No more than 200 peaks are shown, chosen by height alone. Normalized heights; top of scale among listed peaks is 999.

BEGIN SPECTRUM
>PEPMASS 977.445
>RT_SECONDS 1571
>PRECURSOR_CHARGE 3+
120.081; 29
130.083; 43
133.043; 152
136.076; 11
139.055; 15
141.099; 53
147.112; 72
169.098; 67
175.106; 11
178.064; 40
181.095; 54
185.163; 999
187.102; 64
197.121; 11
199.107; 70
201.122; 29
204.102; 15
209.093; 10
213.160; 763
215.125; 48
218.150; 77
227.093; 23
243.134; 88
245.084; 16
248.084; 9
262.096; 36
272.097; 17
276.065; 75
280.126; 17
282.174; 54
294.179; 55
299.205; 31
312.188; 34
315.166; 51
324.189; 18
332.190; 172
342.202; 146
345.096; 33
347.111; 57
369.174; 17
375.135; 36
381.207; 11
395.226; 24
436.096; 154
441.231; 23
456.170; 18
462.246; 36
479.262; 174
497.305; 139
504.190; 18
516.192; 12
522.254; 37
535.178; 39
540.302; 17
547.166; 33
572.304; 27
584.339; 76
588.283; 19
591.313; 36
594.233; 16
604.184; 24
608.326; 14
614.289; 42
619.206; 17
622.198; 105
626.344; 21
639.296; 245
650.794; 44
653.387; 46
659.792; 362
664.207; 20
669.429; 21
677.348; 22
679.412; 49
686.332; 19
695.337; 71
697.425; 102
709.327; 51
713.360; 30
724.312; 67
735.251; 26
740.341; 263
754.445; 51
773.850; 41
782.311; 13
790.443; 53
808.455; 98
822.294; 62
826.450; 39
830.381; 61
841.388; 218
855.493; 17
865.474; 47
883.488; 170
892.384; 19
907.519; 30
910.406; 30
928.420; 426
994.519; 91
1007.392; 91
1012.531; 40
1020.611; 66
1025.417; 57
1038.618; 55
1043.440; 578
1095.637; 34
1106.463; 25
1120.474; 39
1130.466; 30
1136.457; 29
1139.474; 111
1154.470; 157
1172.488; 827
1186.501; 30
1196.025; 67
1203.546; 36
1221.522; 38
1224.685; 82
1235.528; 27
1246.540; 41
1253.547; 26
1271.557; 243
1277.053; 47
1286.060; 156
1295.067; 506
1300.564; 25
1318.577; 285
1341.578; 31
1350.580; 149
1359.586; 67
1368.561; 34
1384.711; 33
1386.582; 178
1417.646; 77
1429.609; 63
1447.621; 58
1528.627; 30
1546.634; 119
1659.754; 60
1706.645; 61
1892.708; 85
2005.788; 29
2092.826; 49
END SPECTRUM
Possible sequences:
1) VLEPTLK(cam)SLGEC(cam)C(cam)DVEDSTTC(cam)FNAK, probability 0.90
PTMs: carbamidomethylation on K7, carbamidomethylation on C12, carbamidomethylation on C13 and carbamidomethylation on C21; Calculated mass: 2929.3144 Da; Share of listed intensity explained: 67%; From protein: Vitamin D-binding protein (GC, P02774); Protein positions: 364-388; Taxon: Homo sapiens; Precursor neutral mass: 2929.313 Da
Fragment assignments: 185.163 [a2], 1172.488 [y10], 213.160 [b2], 1043.440 [y9], 1295.067 [y22++], 928.420 [y8], 740.341 [y6], 639.296 [y5], 1271.557 [y11], 841.388 [y7], 1386.582 [y12], 479.262 [y4], 332.190 [y3], 1154.470 [y10-H2O], 1286.060 [y22-H2O++], 436.096 [internal C(cam)C(cam)D], 133.043 [C(cam) immonium], 1350.580 [y23-H2O++], 342.202 [b3], 497.305 [internal PTLK(cam)], 1139.474 [y19++], 697.425 [internal PTLK(cam)SL], 243.134 [internal LE], 1892.708 [y16], 1224.685 [b11], 218.150 [y2], 584.339 [internal PTLK(cam)S], 276.065 [internal C(cam)D], 147.112 [y1], 199.107 [internal PT], 1359.586 [y23++], 1196.025 [y20++], 1020.611 [b9-H2O], 1706.645 [y14], 1038.618 [b9], 181.095 [internal PT-H2O], 315.166 [y3-NH3], 2092.826 [y18], 653.387 [b6], 1246.540 [y21++], 375.135 [internal C(cam)DV], 1368.561 [y12-H2O], 1095.637 [b10], 1384.711 [b12], 1130.466 [y19-H2O++], 910.406 [y8-H2O], 907.519 [b8-H2O], 120.081 [F immonium], 2005.788 [y17], 201.122 [y2-NH3], 1253.547 [y11-H2O], 441.231 [internal LEPT], 324.189 [b3-H2O], 540.302 [b5]

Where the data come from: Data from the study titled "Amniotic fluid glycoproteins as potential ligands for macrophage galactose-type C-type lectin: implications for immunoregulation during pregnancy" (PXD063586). The specimen is from Homo sapiens. Recorded for this sample: material: amniotic fluid. Protease used: trypsin. Analysis was carried out on Orbitrap Exploris 480.